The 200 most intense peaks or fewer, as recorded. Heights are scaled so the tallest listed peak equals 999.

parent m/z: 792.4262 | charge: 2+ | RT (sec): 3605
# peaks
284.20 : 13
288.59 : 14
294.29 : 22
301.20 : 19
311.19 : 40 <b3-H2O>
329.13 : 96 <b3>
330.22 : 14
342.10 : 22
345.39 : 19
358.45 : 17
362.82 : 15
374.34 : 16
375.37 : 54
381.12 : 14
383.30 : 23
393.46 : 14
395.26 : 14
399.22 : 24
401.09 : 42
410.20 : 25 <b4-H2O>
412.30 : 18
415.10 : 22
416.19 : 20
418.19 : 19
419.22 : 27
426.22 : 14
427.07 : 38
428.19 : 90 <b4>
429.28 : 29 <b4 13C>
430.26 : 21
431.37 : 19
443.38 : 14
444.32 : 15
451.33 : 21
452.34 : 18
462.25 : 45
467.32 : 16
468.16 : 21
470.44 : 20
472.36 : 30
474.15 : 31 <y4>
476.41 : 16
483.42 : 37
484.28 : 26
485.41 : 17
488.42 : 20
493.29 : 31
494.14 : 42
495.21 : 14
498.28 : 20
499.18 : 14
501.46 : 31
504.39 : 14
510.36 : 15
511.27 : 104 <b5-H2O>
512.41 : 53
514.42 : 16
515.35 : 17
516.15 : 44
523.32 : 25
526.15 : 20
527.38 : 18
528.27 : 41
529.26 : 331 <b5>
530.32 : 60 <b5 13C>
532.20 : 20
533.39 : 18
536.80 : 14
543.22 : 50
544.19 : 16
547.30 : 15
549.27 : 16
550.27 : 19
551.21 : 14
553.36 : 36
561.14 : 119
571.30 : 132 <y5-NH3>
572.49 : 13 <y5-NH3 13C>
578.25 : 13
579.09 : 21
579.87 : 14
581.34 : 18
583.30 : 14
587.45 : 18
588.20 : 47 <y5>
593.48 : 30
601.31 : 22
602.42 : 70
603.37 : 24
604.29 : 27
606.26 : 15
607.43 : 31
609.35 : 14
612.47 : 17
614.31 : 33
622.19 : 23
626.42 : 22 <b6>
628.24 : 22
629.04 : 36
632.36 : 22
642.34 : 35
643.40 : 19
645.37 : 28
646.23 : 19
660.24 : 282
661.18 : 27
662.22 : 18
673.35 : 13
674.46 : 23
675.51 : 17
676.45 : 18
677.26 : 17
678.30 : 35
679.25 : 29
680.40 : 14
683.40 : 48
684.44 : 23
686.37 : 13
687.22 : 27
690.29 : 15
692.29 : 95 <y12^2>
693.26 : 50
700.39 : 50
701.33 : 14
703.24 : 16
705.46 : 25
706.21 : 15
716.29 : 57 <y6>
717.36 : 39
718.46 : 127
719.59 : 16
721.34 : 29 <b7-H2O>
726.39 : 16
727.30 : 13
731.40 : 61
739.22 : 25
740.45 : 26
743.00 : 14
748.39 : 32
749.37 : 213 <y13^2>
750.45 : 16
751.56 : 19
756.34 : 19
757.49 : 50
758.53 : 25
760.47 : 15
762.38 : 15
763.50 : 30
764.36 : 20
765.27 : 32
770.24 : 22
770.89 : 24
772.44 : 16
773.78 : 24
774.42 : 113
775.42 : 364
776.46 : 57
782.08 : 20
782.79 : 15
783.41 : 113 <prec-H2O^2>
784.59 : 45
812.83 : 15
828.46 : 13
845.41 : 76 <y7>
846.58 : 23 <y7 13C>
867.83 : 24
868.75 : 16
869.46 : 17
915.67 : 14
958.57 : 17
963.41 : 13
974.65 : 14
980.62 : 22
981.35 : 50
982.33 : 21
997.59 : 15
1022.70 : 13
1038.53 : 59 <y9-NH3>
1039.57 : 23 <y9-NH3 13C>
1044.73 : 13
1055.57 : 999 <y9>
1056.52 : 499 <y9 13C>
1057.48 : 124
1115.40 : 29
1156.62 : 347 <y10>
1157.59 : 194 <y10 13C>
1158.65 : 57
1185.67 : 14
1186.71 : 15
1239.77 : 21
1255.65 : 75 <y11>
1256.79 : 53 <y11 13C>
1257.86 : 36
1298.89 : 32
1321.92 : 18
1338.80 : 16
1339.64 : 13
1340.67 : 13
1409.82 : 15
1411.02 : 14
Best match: SLQVTPLEQNEVAR
P(correct): 0.99
Also possible: n/a
Mods: none | Monoisotopic mass: 1582.8315 Da | Error: +4.0 ppm | Explained intensity: 44% | Protein: 5'-nucleotidase family protein (MXAN_2661, Q1D8Z3) | Protein positions: 206-219 | Taxon: Myxococcus xanthus | Observed mass: 1582.838 Da | Cleavage: one end was not made by the enzyme | Residues the ladder does not order: E11-R14

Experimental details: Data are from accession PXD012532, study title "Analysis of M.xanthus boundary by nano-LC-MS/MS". This sample is of Myxococcus xanthus DK 1622 origin. Experimental condition: strain: DK1622; material: colony cells from interaction zone; medium: CTT agar (1.5%); pairing: wild type with wild type (non-boundary); genotype: wild type. Cleaved with trypsin. Spectra were recorded on LTQ Orbitrap Velos using CID fragmentation. Fragment masses are of low resolution, good to about 0.5 m/z.